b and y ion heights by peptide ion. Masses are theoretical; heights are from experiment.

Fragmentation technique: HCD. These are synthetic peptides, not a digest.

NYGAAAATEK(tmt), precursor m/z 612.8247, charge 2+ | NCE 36
278.11 64 b(2)
335.14 49 b(3)
376.28 51 y(1)
406.17 19 b(4)
505.32 35 y(2)
606.37 98 y(3)
677.40 100 y(4)
748.44 97 y(5)
819.48 66 y(6)
890.51 20 y(7)
947.54 47 y(8)

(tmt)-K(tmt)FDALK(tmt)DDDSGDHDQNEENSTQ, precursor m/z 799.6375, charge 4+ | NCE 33
147.08 100 y(1)
248.12 54 y(2)
294.22 6 b(1)++
425.27 44 b(3)++
460.78 4 b(4)++
502.65 23 b(7)+++
540.99 55 b(8)+++
579.33 52 b(9)+++
587.43 9 b(1)
665.69 60 b(12)+++
711.38 30 b(13)+++
749.72 95 b(14)+++
753.47 25 b(7)++
792.41 46 b(15)+++
810.98 24 b(8)++
830.42 43 b(16)+++
849.52 20 b(3)
868.50 46 b(9)++
873.44 50 b(17)+++
916.45 54 b(18)+++
954.46 48 b(19)+++
983.48 11 b(20)+++
998.04 32 b(12)++
1066.56 12 b(13)++
1124.08 13 b(14)++

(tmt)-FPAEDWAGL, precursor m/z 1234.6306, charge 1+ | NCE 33
260.16 1 y(3)
377.24 100 b(1)
446.24 2 y(4)
474.29 9 b(2)
545.33 16 b(3)
674.37 23 b(4)
789.40 95 b(5)
858.40 16 y(8)
975.48 23 b(6)
1046.51 18 b(7)
1103.54 7 b(8)

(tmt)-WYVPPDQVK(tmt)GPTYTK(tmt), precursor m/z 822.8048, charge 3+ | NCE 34
376.28 15 y(1)
416.25 33 b(1)
477.32 6 y(2)
579.31 60 b(2)
626.89 12 y(7)++
640.39 4 y(3)
676.42 5 y(8)++
678.38 69 b(3)
740.45 30 y(9)++
786.45 11 b(9)++
797.96 5 y(10)++
814.96 6 b(10)++
838.49 11 y(5)
846.49 11 y(11)++
895.02 90 y(12)++
895.51 100 y(6)
914.01 1 b(12)++
944.55 8 y(13)++
987.51 8 b(6)
1026.08 5 y(14)++
1115.57 2 b(7)
1214.64 1 b(8)
1252.77 2 y(7)

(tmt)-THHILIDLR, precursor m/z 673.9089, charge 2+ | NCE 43
175.12 34 y(1)
288.20 100 y(2)
331.22 13 b(1)
359.71 4 b(4)++
440.27 6 y(7)++
468.28 26 b(2)
605.34 22 b(3)
629.40 3 y(5)
718.42 8 b(4)
742.48 4 y(6)
831.50 5 b(5)
879.54 8 y(7)
1059.61 3 b(7)

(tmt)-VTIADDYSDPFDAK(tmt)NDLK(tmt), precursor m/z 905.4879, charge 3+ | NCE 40
329.24 94 b(1)
376.28 93 y(1)
430.29 100 b(2)
489.36 92 y(2)
538.35 8 y(5)++
543.37 47 b(3)
573.87 61 y(6)++
604.39 16 y(3)
614.41 29 b(4)
631.38 9 y(7)++
704.91 4 y(8)++
718.43 26 y(4)
729.43 45 b(5)
753.44 81 y(9)++
810.95 3 y(10)++
844.46 76 b(6)
1007.52 11 b(7)
1075.69 7 y(5)
1094.56 8 b(8)
1113.55 4 b(16)++
1146.72 10 y(6)
1209.58 43 b(9)
1261.75 6 y(7)
1505.87 9 y(9)

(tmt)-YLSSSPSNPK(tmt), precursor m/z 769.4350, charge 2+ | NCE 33
376.28 25 y(1)
393.23 56 b(1)
473.33 100 y(2)
506.32 38 b(2)
587.37 13 y(3)
593.35 25 b(3)
680.38 21 b(4)
767.41 48 b(5)
771.46 64 y(5)
858.49 17 y(6)
945.52 14 y(7)
951.50 12 b(7)
1032.55 25 y(8)
1065.54 32 b(8)
1145.64 15 y(9)

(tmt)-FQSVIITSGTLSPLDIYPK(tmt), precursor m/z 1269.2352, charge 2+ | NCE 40
376.28 21 y(1)
377.24 15 b(1)
473.33 100 y(2)
505.30 20 b(2)
592.33 38 b(3)
636.39 21 y(3)
691.40 57 b(4)
749.48 11 y(4)
804.48 59 b(5)
864.50 4 y(5)
917.57 27 b(6)
1018.61 12 b(7)
1074.64 7 y(7)
1105.65 4 b(8)
1161.67 4 y(8)
1162.67 4 b(9)
1263.71 8 b(10)
1376.80 3 b(11)
1463.83 5 b(12)
1519.86 1 y(12)
1620.90 1 y(13)
1788.99 1 b(15)

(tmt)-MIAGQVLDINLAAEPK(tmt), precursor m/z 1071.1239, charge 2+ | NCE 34
361.21 19 b(1)
376.28 8 y(1)
473.33 100 y(2)
474.29 15 b(2)
545.33 15 b(3)
602.37 21 y(3)
673.41 14 y(4)
730.41 22 b(5)
744.45 11 y(5)
829.48 21 b(6)
857.53 5 y(6)
942.56 12 b(7)
971.57 10 y(7)
1057.59 30 b(8)
1084.66 10 y(8)
1170.68 11 b(9)
1199.68 7 y(9)
1284.72 8 b(10)
1312.77 8 y(10)
1397.80 8 b(11)
1411.84 3 y(11)
1468.84 8 b(12)
1539.89 5 y(12)
1596.92 3 y(13)
1667.95 1 y(14)
1668.92 8 b(14)